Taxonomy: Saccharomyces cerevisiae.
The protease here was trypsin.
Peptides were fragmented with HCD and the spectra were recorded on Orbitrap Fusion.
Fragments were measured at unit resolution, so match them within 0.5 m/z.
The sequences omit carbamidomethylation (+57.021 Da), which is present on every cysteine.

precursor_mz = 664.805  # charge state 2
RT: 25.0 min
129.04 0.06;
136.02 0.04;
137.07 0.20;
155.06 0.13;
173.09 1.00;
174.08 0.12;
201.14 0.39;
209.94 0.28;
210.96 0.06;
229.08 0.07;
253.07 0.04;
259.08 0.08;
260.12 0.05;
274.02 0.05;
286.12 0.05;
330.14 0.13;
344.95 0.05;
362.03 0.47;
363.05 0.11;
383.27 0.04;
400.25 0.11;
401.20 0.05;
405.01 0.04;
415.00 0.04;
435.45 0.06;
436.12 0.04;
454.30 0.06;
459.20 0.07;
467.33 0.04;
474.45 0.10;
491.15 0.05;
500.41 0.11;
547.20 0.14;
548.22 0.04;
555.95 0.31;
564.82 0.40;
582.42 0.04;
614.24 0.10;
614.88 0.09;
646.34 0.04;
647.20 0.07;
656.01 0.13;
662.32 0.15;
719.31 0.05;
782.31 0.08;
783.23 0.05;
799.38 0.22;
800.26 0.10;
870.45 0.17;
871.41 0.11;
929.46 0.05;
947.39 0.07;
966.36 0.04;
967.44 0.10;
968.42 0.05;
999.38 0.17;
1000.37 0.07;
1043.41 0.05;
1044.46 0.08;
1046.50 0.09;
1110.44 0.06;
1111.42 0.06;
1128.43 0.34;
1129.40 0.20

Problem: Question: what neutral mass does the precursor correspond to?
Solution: 1327.595 Da, found by subtracting 1.00728 from the m/z and multiplying the difference by 2.

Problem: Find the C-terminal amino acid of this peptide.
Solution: K, lysine.

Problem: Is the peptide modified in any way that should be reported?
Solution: Yes, specifically a heavy SILAC label on K11.

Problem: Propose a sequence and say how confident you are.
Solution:
1. TVEEAHDFNMK(+8.01) | confident, 99%

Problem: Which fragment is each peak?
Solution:
137.07,y1-H2O+
155.06,y1+
173.09,a2+
201.14,b2+
286.12,y2+
330.14,b3+
383.27,y3-NH3+
400.25,y3+
459.20,b4+
500.41,y8++
547.20,y4+
548.22,y4+ iso1
555.95,y9-H2O++
564.82,y9++
614.24,y10++
656.01,precursor-H2O++
662.32,y5+
799.38,y6+
800.26,y6+ iso1
870.45,y7+
871.41,y7+ iso1
929.46,b8+
999.38,y8+
1000.37,y8+ iso1
1043.41,b9+
1110.44,y9-H2O+
1111.42,y9-NH3+
1128.43,y9+
1129.40,y9+ iso1

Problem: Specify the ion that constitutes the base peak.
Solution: That's a2+ at m/z 173.09, in other words the first 2 residues (TV), charge 1+, minus CO.

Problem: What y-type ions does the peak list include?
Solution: y1, y2, y3, y4, y5, y6, y7, y8, y9 and y10.